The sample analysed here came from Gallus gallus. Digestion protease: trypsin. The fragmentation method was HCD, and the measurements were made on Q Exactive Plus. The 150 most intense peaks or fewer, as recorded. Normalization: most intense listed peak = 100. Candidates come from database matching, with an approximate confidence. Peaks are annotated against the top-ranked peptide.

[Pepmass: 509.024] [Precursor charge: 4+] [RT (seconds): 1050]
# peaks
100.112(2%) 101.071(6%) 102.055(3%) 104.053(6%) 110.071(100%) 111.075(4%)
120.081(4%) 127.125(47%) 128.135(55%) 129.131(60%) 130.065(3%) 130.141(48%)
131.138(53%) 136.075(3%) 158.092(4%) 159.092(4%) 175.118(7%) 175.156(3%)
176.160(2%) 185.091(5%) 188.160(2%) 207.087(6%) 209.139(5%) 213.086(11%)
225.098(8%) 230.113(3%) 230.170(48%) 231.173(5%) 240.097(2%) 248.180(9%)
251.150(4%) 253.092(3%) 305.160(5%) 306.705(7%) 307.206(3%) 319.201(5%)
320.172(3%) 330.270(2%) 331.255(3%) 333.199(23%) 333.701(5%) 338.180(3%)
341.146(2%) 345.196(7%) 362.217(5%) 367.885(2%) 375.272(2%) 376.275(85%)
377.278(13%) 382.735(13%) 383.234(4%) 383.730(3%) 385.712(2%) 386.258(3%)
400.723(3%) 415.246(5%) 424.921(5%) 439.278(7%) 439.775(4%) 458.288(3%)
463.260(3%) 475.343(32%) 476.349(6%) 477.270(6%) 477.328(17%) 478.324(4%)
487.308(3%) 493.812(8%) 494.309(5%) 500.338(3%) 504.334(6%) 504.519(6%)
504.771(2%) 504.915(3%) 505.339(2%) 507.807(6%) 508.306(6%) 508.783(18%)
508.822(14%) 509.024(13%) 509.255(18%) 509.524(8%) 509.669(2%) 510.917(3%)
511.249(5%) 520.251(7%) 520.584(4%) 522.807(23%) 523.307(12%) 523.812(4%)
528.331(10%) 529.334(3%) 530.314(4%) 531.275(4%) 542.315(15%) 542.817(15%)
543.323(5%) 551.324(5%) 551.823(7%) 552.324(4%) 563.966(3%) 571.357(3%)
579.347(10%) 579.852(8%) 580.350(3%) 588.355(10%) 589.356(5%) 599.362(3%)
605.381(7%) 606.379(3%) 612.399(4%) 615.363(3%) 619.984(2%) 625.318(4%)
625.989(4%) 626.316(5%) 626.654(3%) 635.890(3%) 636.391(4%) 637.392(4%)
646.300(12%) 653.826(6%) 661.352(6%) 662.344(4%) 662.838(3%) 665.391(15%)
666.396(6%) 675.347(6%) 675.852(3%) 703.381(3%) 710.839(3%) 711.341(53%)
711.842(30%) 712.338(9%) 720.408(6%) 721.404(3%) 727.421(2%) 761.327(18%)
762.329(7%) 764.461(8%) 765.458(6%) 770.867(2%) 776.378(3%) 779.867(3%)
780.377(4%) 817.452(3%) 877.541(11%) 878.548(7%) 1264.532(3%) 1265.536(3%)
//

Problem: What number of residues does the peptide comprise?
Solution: Residue count: 11.

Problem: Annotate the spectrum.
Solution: 104.053 [M immonium], 110.071 [H immonium], 111.075 [H immonium isotope], 127.125 [reporter], 128.135 [reporter], 129.131 [reporter], 130.141 [reporter], 131.138 [reporter], 159.092 [W immonium], 225.098 [int. DH-CO], 230.170 [cleaved tag], 231.173 [cleaved tag isotope], 253.092 [int. DH], 306.705 [y3^2+], 307.206 [y3^2+ isotope], 345.196 [b1], 376.275 [y1], 377.278 [y1 isotope], 424.921 [y7^3+], 463.260 [y8^3+], 475.343 [y2], 476.349 [y2 isotope], 504.519 [p-H2O^4+], 504.771 [p-NH3^4+], 509.024 [p^4+], 520.251 [b9^3+], 520.584 [b9^3+ isotope], 530.314 [int. K(+229.16)GD], 531.275 [b2], 571.357 [y6^2+], 612.399 [y3], 625.318 [b6^2+], 646.300 [b3], 653.826 [b7^2+], 661.352 [int. DMK(+229.16)G], 711.341 [b8^2+], 711.842 [b8^2+ isotope], 712.338 [b8^2+ 2nd isotope], 727.421 [y4], 761.327 [b4], 762.329 [b4 isotope], 770.867 [b9-H2O^2+], 779.867 [b9^2+]

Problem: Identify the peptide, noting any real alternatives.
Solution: (+229.16)-DWDDMK(+229.16)GDHVK(+229.16) (0.99)

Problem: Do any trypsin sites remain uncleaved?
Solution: The missed-cleavage count is 1, with no cut after K6.

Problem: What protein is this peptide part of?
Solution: Tyrosine-protein kinase Fyn (FYN, Q05876), residues 191 to 201.

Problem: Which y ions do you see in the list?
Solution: y1, y2, y3, y4, y6, y7 and y8.